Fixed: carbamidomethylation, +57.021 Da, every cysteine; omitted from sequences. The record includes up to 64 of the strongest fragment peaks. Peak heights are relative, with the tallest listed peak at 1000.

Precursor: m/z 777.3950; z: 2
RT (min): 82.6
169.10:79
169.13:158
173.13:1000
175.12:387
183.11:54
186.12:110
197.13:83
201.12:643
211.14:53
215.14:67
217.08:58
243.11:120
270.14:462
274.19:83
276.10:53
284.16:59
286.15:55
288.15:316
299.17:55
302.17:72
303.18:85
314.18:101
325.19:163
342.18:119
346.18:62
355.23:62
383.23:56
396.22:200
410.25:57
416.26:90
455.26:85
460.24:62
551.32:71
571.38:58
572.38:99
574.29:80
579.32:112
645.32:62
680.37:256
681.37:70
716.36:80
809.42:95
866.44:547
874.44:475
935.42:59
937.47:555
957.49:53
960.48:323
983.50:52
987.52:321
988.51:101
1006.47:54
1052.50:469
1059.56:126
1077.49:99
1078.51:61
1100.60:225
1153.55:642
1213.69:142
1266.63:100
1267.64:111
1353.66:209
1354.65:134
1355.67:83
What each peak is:
175.12	y1
303.18	y2
416.26	y3
579.32	y4
680.37	y5
866.44	y7
937.47	y8
1052.50	y9
1153.55	y10
1266.63	y11
1353.66	y12
201.12	b2
288.15	b3
286.15	y2-NH3
183.11	b2-H2O
270.14	b3-H2O
383.23	b4-H2O
173.13	a2
197.13	int LT-H2O
215.14	int LT
217.08	int TD
284.16	int SLT-H2O
302.17	int SLT
1267.64	y11 M+1
Assignment: SLSLTDAGETYLQR, probability 99%
Modifications: none | Formula: C66H108N18O25 | Calculated monoisotopic mass: 1552.7733 Da | Precursor error: +1.4 ppm | Bond coverage: 11 of 13 | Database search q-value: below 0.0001 | Protein match: Transcriptional regulator, LysR family (Rmet_3570, Q1LHD4) | Protein positions: 55-68 | Protein's organism: Cupriavidus metallidurans | Order taken from the database: S1-L2, G8-E9

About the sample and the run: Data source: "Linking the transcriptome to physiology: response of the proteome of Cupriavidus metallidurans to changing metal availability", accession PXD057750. Sampled organism(s): Cupriavidus metallidurans CH34. Recorded for this sample: medium: Tris-buffered mineral salt medium with sodium gluconate. Enzyme: trypsin. The fragmentation method was HCD, and the measurements were made on Orbitrap Exploris 480.